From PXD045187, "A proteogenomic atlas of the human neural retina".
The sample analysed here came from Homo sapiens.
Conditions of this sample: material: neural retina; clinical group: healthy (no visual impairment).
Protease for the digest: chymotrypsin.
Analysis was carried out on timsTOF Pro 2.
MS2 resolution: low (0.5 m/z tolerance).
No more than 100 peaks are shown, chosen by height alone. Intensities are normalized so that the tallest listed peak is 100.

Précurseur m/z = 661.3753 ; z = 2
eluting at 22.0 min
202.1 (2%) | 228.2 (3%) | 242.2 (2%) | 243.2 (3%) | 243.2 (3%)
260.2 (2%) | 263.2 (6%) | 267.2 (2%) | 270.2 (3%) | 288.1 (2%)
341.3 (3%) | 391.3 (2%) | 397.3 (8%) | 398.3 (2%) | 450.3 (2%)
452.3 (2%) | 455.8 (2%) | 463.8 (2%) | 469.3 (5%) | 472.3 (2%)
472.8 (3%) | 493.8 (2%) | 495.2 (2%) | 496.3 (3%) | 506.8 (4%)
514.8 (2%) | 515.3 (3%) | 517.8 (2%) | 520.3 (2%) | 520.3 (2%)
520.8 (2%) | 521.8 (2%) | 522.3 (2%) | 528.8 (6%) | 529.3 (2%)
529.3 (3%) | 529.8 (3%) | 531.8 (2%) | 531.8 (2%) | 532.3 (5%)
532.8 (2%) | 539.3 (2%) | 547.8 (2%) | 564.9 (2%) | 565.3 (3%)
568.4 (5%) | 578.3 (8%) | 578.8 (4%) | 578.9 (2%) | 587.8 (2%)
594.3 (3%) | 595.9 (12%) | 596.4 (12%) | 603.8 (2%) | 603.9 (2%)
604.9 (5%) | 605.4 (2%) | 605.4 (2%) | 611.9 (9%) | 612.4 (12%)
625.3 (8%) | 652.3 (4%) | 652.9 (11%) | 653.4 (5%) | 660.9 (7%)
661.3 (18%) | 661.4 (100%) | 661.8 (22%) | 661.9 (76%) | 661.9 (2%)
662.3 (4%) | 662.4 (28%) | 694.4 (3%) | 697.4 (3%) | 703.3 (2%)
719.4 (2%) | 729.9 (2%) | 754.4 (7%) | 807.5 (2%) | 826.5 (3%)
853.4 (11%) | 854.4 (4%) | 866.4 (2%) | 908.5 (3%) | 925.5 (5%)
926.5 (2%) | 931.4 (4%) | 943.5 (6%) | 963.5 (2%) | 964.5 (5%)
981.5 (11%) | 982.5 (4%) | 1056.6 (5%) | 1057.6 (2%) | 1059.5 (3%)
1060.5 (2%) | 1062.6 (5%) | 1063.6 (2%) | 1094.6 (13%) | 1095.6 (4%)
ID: VKLQVEEVHQL
ID confidence: 99%
Calculated monoisotopic mass: 1320.7402 Da
Precursor mass error: -3.1 ppm
Bond coverage: 9 of 10
Protein match: Diablo IAP-binding mitochondrial protein (DIABLO, Q9NR28)
Organism: Homo sapiens
Precursor neutral mass: 1320.736 Da
Residues whose order the peaks leave open: Q10-L11
Fragment ions: 260.2 = y2, 397.3 = y3, 496.3 = y4, 625.3 = y5, 754.4 = y6, 853.4 = y7, 981.5 = y8, 1094.6 = y9, 547.8 = y9^2, 611.9 = y10^2, 228.2 = b2, 341.3 = b3, 469.3 = b4, 568.4 = b5, 697.4 = b6, 826.5 = b7, 925.5 = b8, 1062.6 = b9, 242.2 = y2-H2O, 243.2 = y2-NH3, 963.5 = y8-H2O, 452.3 = b4-NH3, 908.5 = b8-NH3, 652.3 = p-H2O^2, 398.3 = y3 13C, 854.4 = y7 13C, 926.5 = b8 13C, 982.5 = y8 13C, 1063.6 = b9 13C, 1095.6 = y9 13C